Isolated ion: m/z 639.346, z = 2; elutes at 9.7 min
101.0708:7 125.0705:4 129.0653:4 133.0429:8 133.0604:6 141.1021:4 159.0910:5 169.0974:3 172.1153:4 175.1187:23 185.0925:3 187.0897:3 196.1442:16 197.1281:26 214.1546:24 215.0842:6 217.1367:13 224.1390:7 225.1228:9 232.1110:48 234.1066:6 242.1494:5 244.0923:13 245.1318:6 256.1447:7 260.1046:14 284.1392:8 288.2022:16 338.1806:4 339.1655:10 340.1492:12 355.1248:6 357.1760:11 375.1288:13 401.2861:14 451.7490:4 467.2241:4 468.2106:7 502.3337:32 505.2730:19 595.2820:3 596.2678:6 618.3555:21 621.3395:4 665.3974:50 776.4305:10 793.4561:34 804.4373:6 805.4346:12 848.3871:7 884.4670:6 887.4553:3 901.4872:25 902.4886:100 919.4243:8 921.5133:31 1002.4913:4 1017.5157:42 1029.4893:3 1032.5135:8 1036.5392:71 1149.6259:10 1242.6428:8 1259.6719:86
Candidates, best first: {"QLDQQYTILR": 0.99}
Chemical formula: C56H92N16O18 | Theoretical neutral mass: 1276.6776 Da | Explained intensity: 40% | Cleavages seen: 9 of 9 | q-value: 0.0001 | Order taken from the database: none
Peaks accounted for: 1036.5392 -> y8, 665.3974 -> y5, 793.4561 -> y6, 502.3337 -> y4, 921.5133 -> y7, 214.1546 -> a2, 175.1187 -> y1, 288.2022 -> y2, 401.2861 -> y3, 340.1492 -> b3-NH3, 357.1760 -> b3, 776.4305 -> y6-NH3, 339.1655 -> b3-H2O, 1149.6259 -> y9, 225.1228 -> b2-NH3, 224.1390 -> b2-H2O, 101.0708 -> a1, 468.2106 -> b4-NH3, 596.2678 -> b5-NH3, 242.1494 -> b2, 467.2241 -> b4-H2O, 595.2820 -> b5-H2O

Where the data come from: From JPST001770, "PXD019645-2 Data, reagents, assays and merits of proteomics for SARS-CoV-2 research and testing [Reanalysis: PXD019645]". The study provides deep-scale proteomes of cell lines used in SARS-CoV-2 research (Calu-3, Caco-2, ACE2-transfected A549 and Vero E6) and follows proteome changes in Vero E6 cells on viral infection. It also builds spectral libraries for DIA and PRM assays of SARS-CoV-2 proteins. The protein sample was treated with trypsin for digestion. Mass spectrometer used: Orbitrap Fusion Lumos.